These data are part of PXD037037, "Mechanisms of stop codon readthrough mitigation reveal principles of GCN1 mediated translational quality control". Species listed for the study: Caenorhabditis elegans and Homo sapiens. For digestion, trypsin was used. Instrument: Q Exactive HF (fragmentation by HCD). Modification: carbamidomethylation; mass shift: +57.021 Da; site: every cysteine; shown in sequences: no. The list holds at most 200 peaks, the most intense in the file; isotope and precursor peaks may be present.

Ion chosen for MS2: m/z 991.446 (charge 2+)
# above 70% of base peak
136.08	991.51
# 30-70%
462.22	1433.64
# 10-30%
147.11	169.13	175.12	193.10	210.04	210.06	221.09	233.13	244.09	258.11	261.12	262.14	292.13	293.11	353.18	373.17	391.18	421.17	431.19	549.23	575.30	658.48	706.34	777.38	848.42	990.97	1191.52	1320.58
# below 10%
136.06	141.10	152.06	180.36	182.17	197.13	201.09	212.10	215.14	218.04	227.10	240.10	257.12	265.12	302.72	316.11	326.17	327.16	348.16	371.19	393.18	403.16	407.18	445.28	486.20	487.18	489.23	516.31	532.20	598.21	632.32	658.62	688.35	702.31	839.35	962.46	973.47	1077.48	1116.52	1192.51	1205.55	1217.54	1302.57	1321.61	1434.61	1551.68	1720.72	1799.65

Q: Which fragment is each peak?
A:
mz,ion
136.08,immonium Y
147.11,y1+
193.10,internal GY-CO
201.09,internal AE
221.09,internal GY
240.10,internal EQ-H2O
244.09,internal EN
257.12,internal NAA
258.11,internal EQ
262.14,y2+
265.12,internal YE-CO
292.13,b3+
293.11,internal YE
316.11,internal AED
353.18,internal EQL-H2O
371.19,internal EQL
373.17,y3-H2O+
391.18,y3+
393.18,a4+
403.16,b4-H2O+
421.17,b4+
462.22,y4+
532.20,b5-NH3+
549.23,b5+
575.30,y5+
706.34,y6+
777.38,y7+
848.42,y8+
962.46,y9+
1077.48,y10+
1191.52,y11+
1302.57,y12-H2O+
1320.58,y12+
1433.64,y13+
1720.72,b16+

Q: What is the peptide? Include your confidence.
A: AGYEQLENDNAAMIAEDK, 99%

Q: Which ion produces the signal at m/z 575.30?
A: For m/z 575.30, the assignment is y5+: the last 5 residues (IAEDK), charge 1+.

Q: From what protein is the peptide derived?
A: DNA replication licensing factor MCM3 (mcm-3, Q9XVR7, Caenorhabditis elegans), residues 791 to 808.